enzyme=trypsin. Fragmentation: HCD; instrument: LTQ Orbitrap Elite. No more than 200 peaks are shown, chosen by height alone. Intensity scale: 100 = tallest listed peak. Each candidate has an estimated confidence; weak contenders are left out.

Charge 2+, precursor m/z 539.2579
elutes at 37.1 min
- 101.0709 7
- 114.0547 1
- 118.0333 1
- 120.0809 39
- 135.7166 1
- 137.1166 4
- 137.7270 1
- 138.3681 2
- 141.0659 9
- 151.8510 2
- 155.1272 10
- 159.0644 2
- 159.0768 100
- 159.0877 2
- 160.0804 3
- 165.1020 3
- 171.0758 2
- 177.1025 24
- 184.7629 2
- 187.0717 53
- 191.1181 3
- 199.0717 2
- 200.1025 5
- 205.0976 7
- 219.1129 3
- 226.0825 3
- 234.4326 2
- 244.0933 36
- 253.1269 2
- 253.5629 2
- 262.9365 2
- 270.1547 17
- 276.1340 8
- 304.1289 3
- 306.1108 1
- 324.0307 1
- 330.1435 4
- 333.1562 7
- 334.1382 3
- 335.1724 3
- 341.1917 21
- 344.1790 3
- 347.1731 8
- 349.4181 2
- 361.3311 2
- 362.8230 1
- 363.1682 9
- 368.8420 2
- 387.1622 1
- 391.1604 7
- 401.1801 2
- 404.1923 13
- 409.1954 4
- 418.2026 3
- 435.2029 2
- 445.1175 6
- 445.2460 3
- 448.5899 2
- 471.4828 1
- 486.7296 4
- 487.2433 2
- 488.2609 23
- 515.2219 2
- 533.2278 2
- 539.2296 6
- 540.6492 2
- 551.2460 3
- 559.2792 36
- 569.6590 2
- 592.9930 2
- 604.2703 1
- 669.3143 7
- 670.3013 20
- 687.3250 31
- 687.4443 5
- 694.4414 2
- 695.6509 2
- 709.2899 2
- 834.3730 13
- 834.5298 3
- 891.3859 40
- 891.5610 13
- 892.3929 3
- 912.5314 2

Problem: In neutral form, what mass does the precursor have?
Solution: In daltons, 1076.501, from (m/z − 1.00728) × 2.

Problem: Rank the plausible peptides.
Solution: DAGFQAFADK[Label:13C(6)15N(2)]
Assignment confidence: almost certain, 99%

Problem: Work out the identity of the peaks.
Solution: 101.0709 imm(Q); 120.0809 imm(F); 137.1166 y1-H2O; 155.1272 y1; 159.0768 a2; 160.0804 a2 isotope; 177.1025 int GF-CO; 187.0717 b2; 191.1181 int AF-CO; 200.1025 int QA; 205.0976 int GF; 219.1129 int AF; 226.0825 b3-H2O; 244.0933 b3; 253.1269 y2-NH3; 270.1547 y2; 276.1340 int FQ; 333.1562 int GFQ; 334.1382 int FAD; 335.1724 y6-H2O++; 341.1917 y3; 344.1790 y6++; 347.1731 int FQA; 363.1682 a4; 391.1604 b4; 404.1923 int AGFQ; 418.2026 int QAFA; 488.2609 y4